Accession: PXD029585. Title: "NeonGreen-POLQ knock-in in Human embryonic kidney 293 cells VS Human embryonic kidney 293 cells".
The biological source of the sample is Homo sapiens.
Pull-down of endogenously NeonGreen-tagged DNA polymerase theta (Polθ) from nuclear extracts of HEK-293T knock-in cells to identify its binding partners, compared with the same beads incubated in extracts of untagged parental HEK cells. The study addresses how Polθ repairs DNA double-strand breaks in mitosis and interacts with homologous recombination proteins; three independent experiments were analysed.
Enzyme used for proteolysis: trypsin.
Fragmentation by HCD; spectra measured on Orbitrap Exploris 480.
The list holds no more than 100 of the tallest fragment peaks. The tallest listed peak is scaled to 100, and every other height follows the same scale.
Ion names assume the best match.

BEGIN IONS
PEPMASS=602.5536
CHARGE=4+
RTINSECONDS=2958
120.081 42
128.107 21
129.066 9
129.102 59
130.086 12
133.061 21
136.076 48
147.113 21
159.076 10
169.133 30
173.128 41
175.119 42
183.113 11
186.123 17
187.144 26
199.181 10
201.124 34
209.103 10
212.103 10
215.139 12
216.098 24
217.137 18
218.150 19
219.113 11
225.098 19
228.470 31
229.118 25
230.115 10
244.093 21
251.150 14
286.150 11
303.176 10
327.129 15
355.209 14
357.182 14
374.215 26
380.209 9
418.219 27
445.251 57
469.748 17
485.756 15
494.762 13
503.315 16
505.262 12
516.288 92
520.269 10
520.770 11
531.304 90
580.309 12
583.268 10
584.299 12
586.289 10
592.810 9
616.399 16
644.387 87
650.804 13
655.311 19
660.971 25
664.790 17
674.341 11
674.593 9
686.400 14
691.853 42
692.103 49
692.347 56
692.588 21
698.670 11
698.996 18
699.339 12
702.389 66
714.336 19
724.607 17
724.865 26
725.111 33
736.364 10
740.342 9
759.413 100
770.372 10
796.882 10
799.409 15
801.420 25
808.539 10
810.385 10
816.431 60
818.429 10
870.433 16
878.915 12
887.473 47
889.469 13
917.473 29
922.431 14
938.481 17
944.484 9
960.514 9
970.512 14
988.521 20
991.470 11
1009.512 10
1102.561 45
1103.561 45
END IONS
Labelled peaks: {"y1 +K": 147.113, "y2 +A": 218.150, "y3 +H": 355.209, "y6 +ALF": 686.400, "y7 +D": 801.420, "y8 +H": 938.481, "y8++": 469.748, "y9 +A": 1009.512, "y9++": 505.262, "y15++": 810.385, "y16++ +H": 878.915, "y17++ +S": 922.431, "y18+++ +H": 660.971, "y19+++ +I": 698.670, "y20+++ +I": 736.364, "b2 +VT": 201.124, "y1-H2O": 129.102, "y1-NH3": 130.086, "b2-H2O": 183.113, "b9-H2O": 944.484, "a2": 173.128, "immonium F": 120.081}
Putative IDs:
- VTIIHSHSSFSAMAHDALFHAK [secure]
Mods: none
Precursor error: -2.1 ppm
Share of listed intensity explained: 19%
Backbone bonds with an ion: 13 of 21
Apparently also in the isolation window: RNFILDQTNVSAAAQR/3 at m/z 601.99, with y1 175.119, y2 303.176, y3 374.215, b3 418.219, y4 445.251, y5 516.288, b4 531.304, b5 644.387, y7 702.389, b6 759.413, y8 816.431, b7 887.473, b8 988.521, b9 1102.561